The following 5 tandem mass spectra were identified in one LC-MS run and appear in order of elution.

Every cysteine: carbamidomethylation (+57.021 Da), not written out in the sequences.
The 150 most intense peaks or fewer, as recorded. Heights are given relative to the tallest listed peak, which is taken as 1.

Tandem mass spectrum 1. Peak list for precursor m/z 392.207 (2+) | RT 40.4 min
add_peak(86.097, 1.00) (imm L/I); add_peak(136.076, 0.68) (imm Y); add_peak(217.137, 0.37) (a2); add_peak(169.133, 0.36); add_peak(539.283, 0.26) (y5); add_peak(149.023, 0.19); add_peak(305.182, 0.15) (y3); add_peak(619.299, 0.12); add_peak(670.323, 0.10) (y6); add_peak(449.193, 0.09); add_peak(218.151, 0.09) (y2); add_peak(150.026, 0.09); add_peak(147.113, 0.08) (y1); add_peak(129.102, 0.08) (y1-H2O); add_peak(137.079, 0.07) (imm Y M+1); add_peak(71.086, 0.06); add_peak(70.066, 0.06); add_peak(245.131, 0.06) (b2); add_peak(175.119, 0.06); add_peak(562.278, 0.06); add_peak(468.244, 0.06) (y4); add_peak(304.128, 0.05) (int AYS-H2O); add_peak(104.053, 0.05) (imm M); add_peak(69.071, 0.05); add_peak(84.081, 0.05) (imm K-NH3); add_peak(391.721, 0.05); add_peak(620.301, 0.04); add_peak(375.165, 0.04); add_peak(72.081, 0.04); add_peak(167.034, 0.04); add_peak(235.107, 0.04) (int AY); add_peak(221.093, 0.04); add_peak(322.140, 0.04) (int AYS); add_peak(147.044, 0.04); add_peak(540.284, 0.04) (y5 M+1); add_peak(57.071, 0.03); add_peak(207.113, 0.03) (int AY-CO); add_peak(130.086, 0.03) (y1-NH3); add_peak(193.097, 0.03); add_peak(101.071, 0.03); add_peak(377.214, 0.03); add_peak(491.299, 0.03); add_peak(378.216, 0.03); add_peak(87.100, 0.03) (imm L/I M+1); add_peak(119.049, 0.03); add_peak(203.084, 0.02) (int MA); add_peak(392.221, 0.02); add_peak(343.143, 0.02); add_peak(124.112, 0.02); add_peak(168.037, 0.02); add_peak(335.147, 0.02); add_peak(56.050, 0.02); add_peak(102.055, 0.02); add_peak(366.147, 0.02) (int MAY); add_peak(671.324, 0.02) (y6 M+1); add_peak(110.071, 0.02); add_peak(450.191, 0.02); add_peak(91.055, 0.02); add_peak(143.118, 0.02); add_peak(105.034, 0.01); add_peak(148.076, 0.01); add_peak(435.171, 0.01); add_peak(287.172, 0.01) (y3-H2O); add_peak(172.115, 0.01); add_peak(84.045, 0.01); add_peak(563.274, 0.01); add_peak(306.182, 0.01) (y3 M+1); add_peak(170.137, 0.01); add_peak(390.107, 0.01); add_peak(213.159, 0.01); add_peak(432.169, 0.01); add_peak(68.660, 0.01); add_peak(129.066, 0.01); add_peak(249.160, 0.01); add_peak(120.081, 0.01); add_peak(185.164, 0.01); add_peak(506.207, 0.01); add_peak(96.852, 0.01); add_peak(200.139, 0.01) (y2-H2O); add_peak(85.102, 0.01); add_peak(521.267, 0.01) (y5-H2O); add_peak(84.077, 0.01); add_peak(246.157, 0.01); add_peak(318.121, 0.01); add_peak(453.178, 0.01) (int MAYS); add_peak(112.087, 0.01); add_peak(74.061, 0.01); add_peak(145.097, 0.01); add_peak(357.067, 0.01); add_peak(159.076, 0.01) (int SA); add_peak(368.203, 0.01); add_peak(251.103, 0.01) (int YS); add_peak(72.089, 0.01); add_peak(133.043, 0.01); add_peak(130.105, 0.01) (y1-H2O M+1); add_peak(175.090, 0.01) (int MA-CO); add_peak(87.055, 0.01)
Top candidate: IMAYSAK
Reliability: 99%
From protein: Delta-aminolevulinic acid dehydratase (hemB, Q59643)
Location: 199-205

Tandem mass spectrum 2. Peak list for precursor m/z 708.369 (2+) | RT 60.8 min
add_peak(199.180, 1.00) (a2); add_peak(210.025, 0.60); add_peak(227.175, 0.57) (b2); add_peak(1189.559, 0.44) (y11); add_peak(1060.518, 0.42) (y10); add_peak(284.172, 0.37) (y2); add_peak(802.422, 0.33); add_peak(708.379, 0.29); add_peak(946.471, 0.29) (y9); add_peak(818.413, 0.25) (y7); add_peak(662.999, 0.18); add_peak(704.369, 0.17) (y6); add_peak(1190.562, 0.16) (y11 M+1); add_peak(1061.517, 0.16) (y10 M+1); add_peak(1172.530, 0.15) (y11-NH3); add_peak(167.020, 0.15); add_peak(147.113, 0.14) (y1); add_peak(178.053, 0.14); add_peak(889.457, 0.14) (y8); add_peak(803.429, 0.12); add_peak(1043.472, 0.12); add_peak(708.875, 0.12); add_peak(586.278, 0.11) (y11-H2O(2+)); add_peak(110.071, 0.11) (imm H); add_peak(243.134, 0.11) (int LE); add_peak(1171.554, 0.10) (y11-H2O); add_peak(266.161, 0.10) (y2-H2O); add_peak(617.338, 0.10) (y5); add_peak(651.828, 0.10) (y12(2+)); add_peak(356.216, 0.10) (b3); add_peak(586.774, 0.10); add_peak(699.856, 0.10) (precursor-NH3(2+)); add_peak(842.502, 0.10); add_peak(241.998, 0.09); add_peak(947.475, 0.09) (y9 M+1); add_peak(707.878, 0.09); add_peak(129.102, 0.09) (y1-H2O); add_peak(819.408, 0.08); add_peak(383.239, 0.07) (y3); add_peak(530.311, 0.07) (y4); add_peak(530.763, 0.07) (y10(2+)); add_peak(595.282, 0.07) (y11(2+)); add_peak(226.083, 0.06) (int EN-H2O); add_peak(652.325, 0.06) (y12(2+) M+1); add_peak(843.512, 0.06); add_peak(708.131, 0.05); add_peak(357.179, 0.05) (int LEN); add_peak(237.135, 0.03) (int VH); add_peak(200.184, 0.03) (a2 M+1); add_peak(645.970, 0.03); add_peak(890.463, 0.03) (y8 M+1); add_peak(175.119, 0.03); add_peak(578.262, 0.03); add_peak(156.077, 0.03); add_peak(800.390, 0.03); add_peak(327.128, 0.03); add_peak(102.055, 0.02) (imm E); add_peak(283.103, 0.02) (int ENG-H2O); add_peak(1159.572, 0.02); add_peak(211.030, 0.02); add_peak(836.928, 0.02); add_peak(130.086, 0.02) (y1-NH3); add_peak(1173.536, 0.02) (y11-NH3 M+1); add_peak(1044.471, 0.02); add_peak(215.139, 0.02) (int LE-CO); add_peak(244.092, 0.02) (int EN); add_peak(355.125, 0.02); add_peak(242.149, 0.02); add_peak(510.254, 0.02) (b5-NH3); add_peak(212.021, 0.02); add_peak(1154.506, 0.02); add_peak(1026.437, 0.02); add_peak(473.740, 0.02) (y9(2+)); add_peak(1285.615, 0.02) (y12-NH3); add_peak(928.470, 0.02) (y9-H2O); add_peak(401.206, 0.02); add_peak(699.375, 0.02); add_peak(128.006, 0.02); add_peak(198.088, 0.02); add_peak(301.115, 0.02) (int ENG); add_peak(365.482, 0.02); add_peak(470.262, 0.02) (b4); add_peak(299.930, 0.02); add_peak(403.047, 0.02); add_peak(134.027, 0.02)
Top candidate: LLENGANSSFVHK
Reliability: 99%
From protein: Bifunctional protein PutA (putA, Q9I5F6)
Location: 485-497

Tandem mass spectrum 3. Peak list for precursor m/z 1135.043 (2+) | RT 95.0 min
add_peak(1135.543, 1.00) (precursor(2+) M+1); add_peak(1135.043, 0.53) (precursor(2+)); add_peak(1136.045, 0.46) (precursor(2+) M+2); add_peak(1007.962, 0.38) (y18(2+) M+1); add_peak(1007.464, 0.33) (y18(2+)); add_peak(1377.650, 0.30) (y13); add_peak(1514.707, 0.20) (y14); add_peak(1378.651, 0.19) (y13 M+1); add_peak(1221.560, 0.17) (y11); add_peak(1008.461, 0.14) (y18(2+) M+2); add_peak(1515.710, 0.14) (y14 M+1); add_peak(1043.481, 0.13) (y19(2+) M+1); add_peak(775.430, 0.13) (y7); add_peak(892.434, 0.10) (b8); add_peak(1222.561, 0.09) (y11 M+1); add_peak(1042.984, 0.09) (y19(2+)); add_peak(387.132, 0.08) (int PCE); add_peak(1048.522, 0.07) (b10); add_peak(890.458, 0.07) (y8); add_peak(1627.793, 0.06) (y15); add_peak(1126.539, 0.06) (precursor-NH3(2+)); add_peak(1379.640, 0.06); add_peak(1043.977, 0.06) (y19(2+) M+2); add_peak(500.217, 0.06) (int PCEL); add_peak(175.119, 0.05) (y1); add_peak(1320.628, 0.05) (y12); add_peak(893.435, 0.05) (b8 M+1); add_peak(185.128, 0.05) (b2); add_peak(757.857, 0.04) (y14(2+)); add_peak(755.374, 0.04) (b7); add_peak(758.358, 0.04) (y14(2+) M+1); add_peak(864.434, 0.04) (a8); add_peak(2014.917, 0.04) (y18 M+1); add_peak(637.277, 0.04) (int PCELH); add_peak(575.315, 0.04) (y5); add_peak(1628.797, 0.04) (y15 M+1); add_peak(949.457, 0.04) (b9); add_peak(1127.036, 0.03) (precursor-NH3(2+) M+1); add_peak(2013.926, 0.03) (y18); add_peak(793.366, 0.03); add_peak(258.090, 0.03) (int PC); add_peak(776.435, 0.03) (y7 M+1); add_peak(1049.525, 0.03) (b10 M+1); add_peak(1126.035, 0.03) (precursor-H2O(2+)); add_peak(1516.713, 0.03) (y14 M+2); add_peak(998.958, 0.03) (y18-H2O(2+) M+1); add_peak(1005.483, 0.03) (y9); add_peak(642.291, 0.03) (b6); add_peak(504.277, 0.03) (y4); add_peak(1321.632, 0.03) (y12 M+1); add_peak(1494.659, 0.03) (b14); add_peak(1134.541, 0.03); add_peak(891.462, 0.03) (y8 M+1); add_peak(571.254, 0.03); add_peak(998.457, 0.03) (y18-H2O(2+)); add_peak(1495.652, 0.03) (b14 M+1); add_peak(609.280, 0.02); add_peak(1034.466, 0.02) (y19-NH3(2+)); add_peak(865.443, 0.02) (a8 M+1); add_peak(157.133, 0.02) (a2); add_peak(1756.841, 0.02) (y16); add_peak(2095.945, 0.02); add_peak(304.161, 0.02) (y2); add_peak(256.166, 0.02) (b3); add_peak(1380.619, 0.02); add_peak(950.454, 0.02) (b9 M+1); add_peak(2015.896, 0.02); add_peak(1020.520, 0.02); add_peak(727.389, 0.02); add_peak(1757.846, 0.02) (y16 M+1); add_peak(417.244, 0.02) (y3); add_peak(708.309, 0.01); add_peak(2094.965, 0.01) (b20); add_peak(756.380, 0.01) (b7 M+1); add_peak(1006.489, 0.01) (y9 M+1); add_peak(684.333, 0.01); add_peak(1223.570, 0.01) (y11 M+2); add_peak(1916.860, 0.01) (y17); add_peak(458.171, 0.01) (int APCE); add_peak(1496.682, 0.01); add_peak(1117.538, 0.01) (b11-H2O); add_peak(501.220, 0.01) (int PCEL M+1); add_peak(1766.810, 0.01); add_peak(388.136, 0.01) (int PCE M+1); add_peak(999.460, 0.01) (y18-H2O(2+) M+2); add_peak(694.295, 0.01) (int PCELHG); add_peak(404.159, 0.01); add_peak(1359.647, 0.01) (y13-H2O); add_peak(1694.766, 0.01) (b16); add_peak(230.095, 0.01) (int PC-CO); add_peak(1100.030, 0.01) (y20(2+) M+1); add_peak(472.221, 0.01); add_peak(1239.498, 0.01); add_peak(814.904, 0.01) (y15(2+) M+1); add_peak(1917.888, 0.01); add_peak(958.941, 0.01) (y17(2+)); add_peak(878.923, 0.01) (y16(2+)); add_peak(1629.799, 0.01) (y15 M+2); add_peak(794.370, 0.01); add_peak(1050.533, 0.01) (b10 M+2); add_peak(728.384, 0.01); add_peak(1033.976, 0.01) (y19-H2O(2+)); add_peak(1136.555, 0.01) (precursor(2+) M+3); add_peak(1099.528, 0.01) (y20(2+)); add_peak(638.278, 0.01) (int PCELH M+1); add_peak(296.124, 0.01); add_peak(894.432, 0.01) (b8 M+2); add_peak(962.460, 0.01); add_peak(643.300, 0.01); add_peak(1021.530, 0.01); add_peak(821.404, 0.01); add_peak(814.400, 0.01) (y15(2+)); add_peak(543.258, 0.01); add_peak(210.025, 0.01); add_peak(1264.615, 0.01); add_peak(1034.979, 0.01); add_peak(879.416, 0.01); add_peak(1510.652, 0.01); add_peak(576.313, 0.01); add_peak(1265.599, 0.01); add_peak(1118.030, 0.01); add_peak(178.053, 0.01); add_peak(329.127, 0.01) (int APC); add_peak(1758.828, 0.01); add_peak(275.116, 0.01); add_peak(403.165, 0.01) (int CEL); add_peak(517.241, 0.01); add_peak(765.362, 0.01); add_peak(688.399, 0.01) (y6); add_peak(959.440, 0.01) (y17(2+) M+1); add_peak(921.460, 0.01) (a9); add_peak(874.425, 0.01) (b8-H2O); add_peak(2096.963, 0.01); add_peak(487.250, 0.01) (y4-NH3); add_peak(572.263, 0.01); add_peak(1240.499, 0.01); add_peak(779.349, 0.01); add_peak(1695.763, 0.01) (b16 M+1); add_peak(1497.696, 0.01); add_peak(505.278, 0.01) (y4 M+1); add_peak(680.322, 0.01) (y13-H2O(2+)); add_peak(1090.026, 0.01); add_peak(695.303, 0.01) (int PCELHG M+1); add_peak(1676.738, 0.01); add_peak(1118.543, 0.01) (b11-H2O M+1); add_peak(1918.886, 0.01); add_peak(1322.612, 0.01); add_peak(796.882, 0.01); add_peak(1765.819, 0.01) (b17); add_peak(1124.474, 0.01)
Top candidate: ALAPCELHGVSEDDSIASIER
Reliability: 99%
From protein: 5-aminovalerate aminotransferase DavT (davT, Q9I6M4)
Location: 170-190

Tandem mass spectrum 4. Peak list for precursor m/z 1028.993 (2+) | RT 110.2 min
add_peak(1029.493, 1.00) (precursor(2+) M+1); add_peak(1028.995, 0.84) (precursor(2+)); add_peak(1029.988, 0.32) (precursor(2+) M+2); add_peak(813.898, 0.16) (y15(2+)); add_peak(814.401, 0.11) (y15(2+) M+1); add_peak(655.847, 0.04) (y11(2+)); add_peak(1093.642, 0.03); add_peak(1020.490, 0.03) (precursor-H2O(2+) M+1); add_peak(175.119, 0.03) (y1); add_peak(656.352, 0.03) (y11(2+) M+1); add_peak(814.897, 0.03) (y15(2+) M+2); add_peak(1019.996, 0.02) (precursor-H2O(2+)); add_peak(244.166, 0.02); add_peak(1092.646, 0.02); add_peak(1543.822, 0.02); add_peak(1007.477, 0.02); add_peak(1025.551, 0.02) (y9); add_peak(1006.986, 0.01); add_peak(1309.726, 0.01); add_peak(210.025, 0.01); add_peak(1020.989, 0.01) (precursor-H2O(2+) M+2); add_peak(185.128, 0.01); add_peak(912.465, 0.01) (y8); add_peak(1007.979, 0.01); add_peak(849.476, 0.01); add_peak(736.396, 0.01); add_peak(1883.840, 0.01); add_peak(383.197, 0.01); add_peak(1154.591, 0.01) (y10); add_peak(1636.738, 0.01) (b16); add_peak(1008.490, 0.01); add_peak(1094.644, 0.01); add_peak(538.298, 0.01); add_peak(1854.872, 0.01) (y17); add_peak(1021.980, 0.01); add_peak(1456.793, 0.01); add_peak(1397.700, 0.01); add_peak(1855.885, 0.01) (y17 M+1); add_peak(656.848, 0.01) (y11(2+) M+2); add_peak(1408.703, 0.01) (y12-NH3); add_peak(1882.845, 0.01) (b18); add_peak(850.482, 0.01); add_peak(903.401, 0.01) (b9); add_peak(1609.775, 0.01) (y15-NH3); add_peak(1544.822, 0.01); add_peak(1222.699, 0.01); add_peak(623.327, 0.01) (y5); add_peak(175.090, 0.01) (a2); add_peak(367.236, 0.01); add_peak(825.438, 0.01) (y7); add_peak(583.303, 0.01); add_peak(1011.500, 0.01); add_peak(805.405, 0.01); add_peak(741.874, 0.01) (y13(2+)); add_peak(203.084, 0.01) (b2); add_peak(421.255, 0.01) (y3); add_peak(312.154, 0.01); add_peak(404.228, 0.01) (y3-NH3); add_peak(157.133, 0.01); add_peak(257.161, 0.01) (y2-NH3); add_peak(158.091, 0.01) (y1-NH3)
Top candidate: AMLDGSGDREISTTMAFVR
Reliability: 99%
From protein: Pyruvate dehydrogenase E1 component (aceE, Q59637)
Location: 476-494

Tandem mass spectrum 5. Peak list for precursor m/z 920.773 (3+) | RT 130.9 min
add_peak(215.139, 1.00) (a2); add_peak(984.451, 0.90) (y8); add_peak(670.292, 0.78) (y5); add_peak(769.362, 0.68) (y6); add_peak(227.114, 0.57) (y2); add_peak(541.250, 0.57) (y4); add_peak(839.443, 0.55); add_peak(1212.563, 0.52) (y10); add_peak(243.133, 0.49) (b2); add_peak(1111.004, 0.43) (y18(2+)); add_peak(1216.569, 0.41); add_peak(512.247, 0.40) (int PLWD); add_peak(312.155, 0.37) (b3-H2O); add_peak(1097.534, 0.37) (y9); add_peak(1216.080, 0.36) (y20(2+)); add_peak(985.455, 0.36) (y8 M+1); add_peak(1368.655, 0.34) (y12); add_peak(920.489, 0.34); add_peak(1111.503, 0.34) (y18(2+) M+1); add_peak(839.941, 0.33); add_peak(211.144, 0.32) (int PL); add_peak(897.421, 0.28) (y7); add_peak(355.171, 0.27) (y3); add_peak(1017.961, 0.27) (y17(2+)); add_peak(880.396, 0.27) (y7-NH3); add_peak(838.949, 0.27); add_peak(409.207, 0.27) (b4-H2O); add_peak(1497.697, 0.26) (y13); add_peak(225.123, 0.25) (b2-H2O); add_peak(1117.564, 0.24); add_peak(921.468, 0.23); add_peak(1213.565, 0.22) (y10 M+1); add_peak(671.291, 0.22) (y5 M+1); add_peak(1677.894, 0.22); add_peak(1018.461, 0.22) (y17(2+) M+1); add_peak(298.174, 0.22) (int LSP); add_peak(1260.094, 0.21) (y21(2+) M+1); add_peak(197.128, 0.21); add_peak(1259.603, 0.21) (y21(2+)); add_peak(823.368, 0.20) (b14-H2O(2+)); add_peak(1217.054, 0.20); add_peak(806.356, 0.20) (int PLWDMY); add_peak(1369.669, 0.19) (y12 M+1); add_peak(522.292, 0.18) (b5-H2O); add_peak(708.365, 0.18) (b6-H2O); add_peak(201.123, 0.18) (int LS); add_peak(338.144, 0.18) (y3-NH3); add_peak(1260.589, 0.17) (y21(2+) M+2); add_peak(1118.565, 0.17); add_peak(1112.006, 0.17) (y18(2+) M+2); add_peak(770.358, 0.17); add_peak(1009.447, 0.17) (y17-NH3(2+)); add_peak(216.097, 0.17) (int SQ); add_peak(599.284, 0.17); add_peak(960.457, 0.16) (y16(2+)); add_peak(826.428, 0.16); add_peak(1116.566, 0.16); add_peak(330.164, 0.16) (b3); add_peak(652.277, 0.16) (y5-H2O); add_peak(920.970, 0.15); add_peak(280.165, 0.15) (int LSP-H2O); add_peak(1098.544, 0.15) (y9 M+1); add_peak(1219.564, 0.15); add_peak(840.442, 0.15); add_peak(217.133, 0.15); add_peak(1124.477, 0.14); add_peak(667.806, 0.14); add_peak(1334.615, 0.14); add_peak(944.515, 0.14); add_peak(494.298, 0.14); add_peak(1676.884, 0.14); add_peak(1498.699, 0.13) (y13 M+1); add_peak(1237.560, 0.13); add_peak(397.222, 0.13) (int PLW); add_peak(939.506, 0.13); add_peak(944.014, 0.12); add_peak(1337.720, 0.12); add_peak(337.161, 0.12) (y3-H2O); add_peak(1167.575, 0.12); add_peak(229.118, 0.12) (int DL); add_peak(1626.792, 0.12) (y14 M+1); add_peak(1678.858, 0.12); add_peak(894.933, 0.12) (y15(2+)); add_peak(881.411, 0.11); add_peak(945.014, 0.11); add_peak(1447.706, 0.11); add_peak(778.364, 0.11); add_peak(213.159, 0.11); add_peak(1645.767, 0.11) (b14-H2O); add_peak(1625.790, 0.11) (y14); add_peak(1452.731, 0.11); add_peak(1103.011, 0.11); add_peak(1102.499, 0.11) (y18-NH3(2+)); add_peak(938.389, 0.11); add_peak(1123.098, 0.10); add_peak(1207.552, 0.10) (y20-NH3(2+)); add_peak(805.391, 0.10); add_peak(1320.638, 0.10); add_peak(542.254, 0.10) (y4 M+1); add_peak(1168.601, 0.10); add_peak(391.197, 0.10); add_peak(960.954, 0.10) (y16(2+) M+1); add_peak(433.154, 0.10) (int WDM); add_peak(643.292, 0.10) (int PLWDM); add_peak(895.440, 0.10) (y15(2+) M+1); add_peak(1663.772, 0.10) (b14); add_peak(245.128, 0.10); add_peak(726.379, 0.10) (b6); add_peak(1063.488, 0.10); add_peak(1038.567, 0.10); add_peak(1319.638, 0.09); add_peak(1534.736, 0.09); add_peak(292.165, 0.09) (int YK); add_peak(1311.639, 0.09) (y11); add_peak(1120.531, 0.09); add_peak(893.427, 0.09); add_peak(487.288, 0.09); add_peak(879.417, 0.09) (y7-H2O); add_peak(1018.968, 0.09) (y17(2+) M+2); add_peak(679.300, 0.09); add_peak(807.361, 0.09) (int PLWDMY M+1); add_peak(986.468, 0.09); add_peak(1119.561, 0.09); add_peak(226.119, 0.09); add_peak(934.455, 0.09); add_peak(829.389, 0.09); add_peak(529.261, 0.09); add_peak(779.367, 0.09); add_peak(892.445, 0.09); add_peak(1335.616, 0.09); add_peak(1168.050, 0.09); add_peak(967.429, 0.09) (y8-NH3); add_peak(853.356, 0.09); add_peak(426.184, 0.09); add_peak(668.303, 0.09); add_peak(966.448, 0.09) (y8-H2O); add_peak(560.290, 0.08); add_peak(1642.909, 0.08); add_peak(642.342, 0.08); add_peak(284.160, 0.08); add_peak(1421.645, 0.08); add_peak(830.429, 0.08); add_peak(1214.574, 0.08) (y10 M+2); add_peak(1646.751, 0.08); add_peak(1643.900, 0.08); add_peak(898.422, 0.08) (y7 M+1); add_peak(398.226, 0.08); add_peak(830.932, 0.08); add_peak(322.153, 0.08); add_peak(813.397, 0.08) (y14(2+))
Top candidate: ELSPLWDMYKEGVDLSQVEWQAH
Reliability: 99%
From protein: Cysteine desulfurase IscS (iscS, Q9HXI8)
Location: 382-404

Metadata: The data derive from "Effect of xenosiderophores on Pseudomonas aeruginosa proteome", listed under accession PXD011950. Source organism: Pseudomonas aeruginosa PAO1. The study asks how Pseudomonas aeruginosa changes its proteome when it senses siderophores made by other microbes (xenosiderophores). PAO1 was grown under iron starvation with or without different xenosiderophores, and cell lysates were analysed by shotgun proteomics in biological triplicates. Proteins were subjected to digestion with trypsin. Spectra were acquired on Q Exactive.